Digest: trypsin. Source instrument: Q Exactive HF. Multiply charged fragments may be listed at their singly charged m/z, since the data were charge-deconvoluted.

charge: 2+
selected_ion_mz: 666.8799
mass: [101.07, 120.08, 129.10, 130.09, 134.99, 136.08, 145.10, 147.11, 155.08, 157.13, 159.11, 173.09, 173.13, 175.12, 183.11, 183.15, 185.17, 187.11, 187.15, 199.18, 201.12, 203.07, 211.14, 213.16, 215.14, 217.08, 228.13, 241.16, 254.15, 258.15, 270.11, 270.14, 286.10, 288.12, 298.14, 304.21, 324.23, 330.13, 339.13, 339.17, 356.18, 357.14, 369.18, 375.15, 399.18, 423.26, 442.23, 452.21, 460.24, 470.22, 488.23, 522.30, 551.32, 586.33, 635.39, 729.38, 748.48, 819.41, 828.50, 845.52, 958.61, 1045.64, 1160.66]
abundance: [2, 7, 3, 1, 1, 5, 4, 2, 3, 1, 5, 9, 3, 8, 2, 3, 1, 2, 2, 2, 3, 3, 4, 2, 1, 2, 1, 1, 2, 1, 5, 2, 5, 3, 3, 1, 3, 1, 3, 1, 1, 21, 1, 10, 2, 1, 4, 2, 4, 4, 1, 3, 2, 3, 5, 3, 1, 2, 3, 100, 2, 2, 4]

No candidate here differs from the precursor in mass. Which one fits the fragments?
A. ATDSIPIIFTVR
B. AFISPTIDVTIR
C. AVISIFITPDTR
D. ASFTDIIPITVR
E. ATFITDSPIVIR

Candidate A.

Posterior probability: 99%
Fragment assignments: 175.12 is y(1)+, 522.30 is y(4)+, 635.39 is y(5)+, 845.52 is y(7)+, 423.26 is y(7)++, 958.61 is y(8)+, 1045.64 is y(9)+, 1160.66 is y(10)+, 173.09 is b(2)+, 288.12 is b(3)+, 375.15 is b(4)+, 488.23 is b(5)+, 828.50 is y(7)-NH3+, 155.08 is b(2)-H2O+, 270.11 is b(3)-H2O+, 357.14 is b(4)-H2O+, 470.22 is b(5)-H2O+, 145.10 is a(2)+, 460.24 is a(5)+, 173.13 is internal SI-CO, 183.11 is internal SI-H2O, 183.15 is internal IP-CO, 201.12 is internal SI, 203.07 is internal DS, 211.14 is internal IP, 217.08 is internal TD, 324.23 is internal IPI, 120.08 is Imm-F